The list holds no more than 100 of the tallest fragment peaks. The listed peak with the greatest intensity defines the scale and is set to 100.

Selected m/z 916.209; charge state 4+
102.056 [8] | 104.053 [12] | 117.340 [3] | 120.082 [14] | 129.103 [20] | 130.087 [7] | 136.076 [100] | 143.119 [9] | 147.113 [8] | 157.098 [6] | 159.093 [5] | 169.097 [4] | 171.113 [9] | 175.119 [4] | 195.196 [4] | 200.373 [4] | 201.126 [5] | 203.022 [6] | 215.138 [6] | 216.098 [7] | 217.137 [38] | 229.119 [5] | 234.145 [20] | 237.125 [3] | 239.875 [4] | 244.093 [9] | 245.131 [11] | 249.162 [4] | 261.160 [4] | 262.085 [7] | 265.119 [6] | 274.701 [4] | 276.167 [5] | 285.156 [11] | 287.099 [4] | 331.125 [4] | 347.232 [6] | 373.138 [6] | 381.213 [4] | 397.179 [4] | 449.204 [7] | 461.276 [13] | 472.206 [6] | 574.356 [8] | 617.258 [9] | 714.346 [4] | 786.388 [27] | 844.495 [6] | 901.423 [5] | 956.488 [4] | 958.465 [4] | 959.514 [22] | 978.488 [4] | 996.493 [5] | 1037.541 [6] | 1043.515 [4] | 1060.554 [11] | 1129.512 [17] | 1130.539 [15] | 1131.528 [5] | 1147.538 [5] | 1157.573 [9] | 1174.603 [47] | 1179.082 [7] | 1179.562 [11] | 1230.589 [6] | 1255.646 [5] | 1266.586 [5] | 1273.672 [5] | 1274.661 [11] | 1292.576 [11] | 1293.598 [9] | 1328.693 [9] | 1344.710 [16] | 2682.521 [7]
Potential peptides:
#1 GGGGNNAVNRM(+15.99)IENEVQGVEYIAVNTDAQALNLSK, probability 90%
Mods: oxidation on M11; Formula: C152H249N47O56S; Theoretical neutral mass: 3660.7802 Da; Matched intensity: 48%; Bonds covered: 11 of 34; Neutral mass: 3660.807 Da; Peptide ends: one end was not made by the enzyme
Peak assignments: [(102.056, "Imm-E"), (104.053, "Imm-M"), (129.103, "y1-H2O"), (130.087, "y1-NH3"), (136.076, "Imm-Y"), (147.113, "y1"), (234.145, "y2"), (285.156, "int(NAV)"), (331.125, "int(NTD)"), (347.232, "y3"), (373.138, "int(ENE)"), (449.204, "int(GVEY)"), (461.276, "y4"), (472.206, "int(ENEV)"), (574.356, "y5"), (844.495, "y8"), (959.514, "y9"), (1060.554, "y10"), (1157.573, "y11-NH3"), (1174.603, "y11"), (1255.646, "y12-H2O"), (1273.672, "y12"), (1344.710, "y13")]

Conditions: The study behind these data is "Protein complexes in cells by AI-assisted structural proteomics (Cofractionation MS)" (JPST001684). Derived from Bacillus subtilis subsp. subtilis str. 168. The protein sample was treated with trypsin for digestion. Data were collected on Q Exactive.